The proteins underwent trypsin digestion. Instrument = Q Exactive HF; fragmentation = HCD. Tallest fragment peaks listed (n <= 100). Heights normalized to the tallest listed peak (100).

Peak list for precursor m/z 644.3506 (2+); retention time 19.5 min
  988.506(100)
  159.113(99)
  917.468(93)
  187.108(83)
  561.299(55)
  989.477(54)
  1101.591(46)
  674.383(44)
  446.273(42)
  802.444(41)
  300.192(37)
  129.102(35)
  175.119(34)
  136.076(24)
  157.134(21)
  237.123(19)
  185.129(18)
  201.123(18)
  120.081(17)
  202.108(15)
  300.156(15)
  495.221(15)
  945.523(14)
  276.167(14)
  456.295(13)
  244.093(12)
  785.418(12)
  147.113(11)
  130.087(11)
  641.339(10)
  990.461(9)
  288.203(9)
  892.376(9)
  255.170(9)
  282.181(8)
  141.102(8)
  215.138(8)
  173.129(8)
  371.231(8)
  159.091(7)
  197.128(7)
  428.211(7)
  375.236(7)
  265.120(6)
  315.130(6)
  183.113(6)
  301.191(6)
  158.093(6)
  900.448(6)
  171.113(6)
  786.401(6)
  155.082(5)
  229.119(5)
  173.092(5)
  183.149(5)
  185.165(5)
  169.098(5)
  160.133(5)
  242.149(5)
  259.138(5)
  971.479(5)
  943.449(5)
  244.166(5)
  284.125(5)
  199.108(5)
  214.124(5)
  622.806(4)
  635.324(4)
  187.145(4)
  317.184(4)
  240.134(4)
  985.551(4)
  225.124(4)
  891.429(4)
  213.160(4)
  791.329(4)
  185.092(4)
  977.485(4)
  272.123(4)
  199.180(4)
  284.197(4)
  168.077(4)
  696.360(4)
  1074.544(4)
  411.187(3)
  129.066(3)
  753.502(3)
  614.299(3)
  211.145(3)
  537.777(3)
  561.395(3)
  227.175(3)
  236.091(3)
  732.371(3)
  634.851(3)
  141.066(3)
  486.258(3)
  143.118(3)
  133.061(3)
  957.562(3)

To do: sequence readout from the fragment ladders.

Given a precursor m/z of 644.3506 and a charge of 2+, the neutral mass equals 1286.687 Da.

From the C-terminus, the y series, with water plus one proton (19.018) as its origin:
y1 175.119: +156.101 = R
y2 276.167: +101.048 = T
y3 375.236: +99.069 = V
y4 446.273: +71.037 = A
y5 561.299: +115.026 = D
y6 674.383: +113.084 = L/I
y7 802.444: +128.061 = Q
y8 917.468: +115.024 = D
y9 988.506: +71.038 = A
y10 1101.591: +113.085 = L/I
From the end of the y ladder to the whole peptide (MH+): 186.10 = a gap that fits S + V (order open)

The b ions, taken from the N-terminus, build up from a proton (1.007):
b2 187.108: +186.101 = a gap that fits S + V (order open)
b3 300.192: +113.084 = L/I
b4 371.231: +71.039 = A
b5 486.258: +115.027 = D

Partial sequence: [186.101 Da]LADQLDAVTR. L stands for leucine or isoleucine, which have the same mass.

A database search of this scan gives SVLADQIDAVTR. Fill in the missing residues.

- SV: calculated 186.100, observed 186.101
Peptide mass: 1286.683 Da (calculated).

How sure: almost certain, 99%
Fragment annotation: [(143.118, "int. AV-CO"), (157.134, "int. LA-CO"), (158.093, "y1-NH3+"), (159.113, "a2+"), (169.098, "b2-H2O+"), (171.113, "int. AV"), (173.129, "int. VT-CO"), (175.119, "y1+"), (183.113, "int. VT-H2O"), (185.129, "int. LA"), (185.165, "int. VL-CO"), (187.108, "b2+"), (201.123, "int. VT"), (213.160, "int. VL"), (229.119, "int. ID"), (242.149, "int. QI"), (244.093, "int. DQ"), (259.138, "y2-NH3+"), (276.167, "y2+"), (282.181, "b3-H2O+"), (284.197, "int. VLA"), (300.156, "int. LAD"), (300.192, "b3+"), (315.130, "int. ADQ"), (371.231, "b4+"), (375.236, "y3+"), (446.273, "y4+"), (486.258, "b5+"), (561.299, "y5+"), (674.383, "y6+"), (785.418, "y7-NH3+"), (802.444, "y7+"), (900.448, "y8-NH3+"), (917.468, "y8+"), (971.479, "y9-NH3+"), (988.506, "y9+"), (1101.591, "y10+")]